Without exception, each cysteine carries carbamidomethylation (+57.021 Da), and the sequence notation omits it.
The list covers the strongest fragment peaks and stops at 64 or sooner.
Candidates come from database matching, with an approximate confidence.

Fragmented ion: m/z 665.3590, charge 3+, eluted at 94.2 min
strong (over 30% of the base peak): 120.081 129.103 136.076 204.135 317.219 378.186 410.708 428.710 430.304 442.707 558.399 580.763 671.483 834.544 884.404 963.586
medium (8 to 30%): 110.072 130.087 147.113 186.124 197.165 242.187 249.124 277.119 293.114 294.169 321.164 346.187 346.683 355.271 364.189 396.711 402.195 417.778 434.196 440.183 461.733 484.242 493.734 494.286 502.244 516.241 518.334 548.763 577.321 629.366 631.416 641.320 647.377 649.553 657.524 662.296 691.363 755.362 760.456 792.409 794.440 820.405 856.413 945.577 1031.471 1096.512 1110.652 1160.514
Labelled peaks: 147.113 y1+ | 204.135 y2+ | 317.219 y3+ | 430.304 y4+ | 558.399 y5+ | 671.483 y6+ | 834.544 y7+ | 417.778 y7++ | 963.586 y8+ | 1110.652 y9+ | 294.169 b2+ | 494.286 b4+ | 641.320 b5+ | 321.164 b5++ | 755.362 b6+ | 378.186 b6++ | 884.404 b7+ | 442.707 b7++ | 1031.471 b8+ | 516.241 b8++ | 1160.514 b9+ | 580.763 b9++ | 662.296 b10++ | 129.103 y1-H2O+ | 130.087 y1-NH3+ | 186.124 y2-H2O+ | 945.577 y8-H2O+ | 792.409 y13-H2O++ | 577.321 b5-CH4SO+ | 691.363 b6-CH4SO+ | 820.405 b7-CH4SO+ | 434.196 b7-NH3++ | 856.413 a7+ | 242.187 int LK | 249.124 int EF-CO | 277.119 int EF | 293.114 int EY | 355.271 int LKL | 440.183 int FEY | 518.334 int YLKL | 110.072 imm H | 120.081 imm F | 136.076 imm Y
Best hit: HRVTM[+15.9949]NEFEYLKLLGK
Chance of being right: 0.99
PTMs: oxidation on M5 | Elemental formula: C90H144N24O25S | Monoisotopic mass: 1993.0455 Da | Mass error: +4.8 ppm | Matched intensity: 76% | Protein match: RAC-alpha serine/threonine-protein kinase (AKT1, P31749) | Residues: 143-158 | Organism: Homo sapiens | Observed mass: 1993.055 Da

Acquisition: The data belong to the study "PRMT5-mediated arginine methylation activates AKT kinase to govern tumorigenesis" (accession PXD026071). Sample from Homo sapiens. Sample conditions: strain: HEK293T; material: cells; genotype: HA-AKT1 overexpression; time: 48 h post transfection; extract: HA immunoprecipitation, AKT1 gel band. Digestion was done with trypsin. Precursors were fragmented using HCD; instrument: Orbitrap Fusion Lumos.